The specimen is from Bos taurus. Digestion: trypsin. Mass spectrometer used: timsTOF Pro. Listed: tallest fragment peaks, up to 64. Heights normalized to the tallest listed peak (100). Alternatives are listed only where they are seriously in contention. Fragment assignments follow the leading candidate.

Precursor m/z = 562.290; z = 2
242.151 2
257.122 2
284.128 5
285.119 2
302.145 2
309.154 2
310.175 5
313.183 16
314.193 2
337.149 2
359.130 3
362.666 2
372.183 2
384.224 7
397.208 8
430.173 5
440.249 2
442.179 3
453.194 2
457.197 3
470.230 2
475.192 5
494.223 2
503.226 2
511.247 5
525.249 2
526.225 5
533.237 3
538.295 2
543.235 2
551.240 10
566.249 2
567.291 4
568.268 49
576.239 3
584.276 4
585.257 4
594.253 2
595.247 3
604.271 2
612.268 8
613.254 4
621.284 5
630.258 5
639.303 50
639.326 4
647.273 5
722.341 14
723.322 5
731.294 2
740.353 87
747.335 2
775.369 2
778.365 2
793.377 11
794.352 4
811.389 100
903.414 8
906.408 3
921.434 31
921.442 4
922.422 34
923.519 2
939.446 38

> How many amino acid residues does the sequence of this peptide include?
11 amino acid residues.

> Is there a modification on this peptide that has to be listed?
No, there is none to report.

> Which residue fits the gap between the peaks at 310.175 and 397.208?
The observed gap, 87.033, agrees with the residue mass of serine (S), 87.032.

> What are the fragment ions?
- y2 +YK, 310.175
- y3 +S, 397.208
- y4 +N, 511.247
- y5 +G, 568.268
- y6 +A, 639.303
- y7 +T, 740.353
- y8 +A, 811.389
- y9 +Q, 939.446
- y9++, 470.230
- b3 +ALQ, 313.183
- b4 +A, 384.224
- y4-NH3, 494.223
- y5-NH3, 551.240
- y7-H2O, 722.341
- y7-NH3, 723.322
- y8-H2O, 793.377
- y9-H2O, 921.442
- y9-NH3, 922.422
- b6-H2O, 538.295
- internal LQ, 242.151
- internal QATA, 372.183

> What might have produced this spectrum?
ALQATAGNSYK, confident

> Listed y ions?
y2, y3, y4, y5, y6, y7, y8 and y9.